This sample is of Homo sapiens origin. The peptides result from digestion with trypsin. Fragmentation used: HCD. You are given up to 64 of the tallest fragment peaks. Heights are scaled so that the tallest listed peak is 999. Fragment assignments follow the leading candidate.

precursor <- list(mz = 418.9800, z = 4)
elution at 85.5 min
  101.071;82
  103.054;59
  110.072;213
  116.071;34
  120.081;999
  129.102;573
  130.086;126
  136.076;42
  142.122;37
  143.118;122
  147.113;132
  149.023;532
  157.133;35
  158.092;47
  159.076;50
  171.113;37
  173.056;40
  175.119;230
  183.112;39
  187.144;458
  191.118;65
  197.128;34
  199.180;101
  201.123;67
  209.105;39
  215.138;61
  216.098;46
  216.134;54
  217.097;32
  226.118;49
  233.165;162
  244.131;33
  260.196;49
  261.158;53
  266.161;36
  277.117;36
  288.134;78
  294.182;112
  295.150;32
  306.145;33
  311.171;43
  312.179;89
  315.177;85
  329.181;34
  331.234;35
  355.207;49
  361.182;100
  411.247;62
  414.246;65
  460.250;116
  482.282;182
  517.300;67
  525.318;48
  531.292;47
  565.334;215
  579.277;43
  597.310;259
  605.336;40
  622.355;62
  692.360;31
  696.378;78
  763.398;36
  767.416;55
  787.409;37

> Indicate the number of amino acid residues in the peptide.
Its length is 15 residues.

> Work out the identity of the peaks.
175.119 [y1], 312.179 [y2], 411.247 [y3], 482.282 [y4], 597.310 [y5], 696.378 [y6], 767.416 [y7], 215.138 [b2], 517.300 [b5], 158.092 [y1-NH3], 295.150 [y2-NH3], 197.128 [b2-H2O], 187.144 [a2], 143.118 [internal AV-CO], 171.113 [internal AV], 183.112 [internal LS-H2O], 201.123 [internal LS], 216.134 [internal SK], 277.117 [internal FE], 110.072 [H immonium], 120.081 [F immonium]

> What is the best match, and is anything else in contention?
TLSSKFELAVDAVHR (0.99)

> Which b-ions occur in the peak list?
b2 and b5.

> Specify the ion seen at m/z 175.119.
What appears at m/z 175.119 is y1, namely the last residue (R), charge 1+.

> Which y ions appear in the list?
y1, y2, y3, y4, y5, y6 and y7.

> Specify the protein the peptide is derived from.
Ataxin-2-like protein (ATXN2L, Q8WWM7), residues 151 to 165.